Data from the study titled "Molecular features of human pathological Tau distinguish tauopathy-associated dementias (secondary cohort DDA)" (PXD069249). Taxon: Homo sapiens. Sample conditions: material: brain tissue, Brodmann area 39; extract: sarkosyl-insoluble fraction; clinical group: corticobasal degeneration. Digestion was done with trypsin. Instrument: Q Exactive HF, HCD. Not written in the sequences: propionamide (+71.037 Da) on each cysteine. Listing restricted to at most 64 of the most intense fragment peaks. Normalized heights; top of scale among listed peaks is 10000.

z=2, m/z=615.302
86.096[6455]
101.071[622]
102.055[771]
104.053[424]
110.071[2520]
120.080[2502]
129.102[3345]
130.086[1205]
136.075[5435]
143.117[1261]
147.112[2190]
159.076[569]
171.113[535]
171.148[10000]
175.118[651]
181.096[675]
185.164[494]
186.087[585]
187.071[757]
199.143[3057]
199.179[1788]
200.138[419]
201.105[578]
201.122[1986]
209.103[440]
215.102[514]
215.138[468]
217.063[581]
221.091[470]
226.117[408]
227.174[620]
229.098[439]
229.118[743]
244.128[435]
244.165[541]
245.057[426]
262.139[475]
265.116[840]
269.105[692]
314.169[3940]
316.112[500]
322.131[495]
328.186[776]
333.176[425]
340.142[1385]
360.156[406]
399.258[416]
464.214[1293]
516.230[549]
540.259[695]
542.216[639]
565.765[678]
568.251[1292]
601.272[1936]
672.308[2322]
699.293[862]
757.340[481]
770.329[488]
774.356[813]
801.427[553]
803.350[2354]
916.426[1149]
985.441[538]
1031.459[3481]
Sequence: VVDLMAHMAS(+27.99)K
Probability correct: 0.90
Runners-up: none
PTMs: formylation on S10
Formula: C52H88N14O16S2
Monoisotopic mass: 1228.5944 Da
Intensity explained: 66%
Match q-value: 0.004
Species: Homo sapiens
Neutral mass: 1228.589 Da
Stretches of unproven order: none
Annotated peaks: 86.096 imm(L/I), 104.053 imm(M), 110.071 imm(H), 129.102 y1-H2O, 130.086 y1-NH3, 147.112 y1, 159.076 int(AS(+27.99)-CO), 171.148 a2, 187.071 int(AS(+27.99)), 199.143 b2, 201.122 int(DL-CO), 209.103 int(AH), 215.102 int(VD), 229.118 int(DL), 244.128 y2-H2O, 262.139 y2, 269.105 int(HM), 314.169 b3, 328.186 int(VDL), 333.176 y3, 340.142 int(MAH), 360.156 int(DLM), 464.214 y4, 516.230 y9^2, 565.765 y10^2, 601.272 y5, 672.308 y6, 803.350 y7, 916.426 y8, 1031.459 y9